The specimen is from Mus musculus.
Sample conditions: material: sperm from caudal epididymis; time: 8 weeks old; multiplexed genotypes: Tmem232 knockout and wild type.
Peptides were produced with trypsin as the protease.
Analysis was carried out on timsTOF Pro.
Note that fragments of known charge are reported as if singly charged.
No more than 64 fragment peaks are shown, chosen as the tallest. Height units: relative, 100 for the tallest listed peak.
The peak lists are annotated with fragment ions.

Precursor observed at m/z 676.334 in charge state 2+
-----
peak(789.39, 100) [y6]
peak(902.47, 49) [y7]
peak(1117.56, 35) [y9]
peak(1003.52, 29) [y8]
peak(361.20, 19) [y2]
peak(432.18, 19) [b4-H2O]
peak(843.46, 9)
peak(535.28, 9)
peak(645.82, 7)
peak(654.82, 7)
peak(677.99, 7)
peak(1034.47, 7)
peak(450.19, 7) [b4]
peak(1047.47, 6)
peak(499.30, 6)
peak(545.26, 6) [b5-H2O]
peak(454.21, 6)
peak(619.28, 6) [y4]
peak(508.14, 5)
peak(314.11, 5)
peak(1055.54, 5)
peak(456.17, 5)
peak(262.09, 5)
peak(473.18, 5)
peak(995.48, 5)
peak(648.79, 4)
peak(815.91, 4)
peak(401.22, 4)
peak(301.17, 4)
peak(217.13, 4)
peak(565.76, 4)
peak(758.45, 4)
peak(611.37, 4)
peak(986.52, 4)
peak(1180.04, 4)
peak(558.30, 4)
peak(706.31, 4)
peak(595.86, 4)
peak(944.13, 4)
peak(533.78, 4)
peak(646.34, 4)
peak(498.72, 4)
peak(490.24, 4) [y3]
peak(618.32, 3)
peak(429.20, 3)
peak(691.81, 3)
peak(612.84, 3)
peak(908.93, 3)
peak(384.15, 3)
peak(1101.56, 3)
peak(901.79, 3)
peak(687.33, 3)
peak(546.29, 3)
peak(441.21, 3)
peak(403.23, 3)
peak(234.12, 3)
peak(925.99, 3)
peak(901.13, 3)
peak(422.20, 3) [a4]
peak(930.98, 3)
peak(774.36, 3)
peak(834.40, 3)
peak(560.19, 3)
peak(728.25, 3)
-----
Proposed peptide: SFNTLLGEEWR - 99%
Mods: none; Chemical formula: C61H90N16O19; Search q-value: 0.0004; Neutral mass: 1350.653 Da; Stretches of unproven order: S1-F2, L6-G7, W10-R11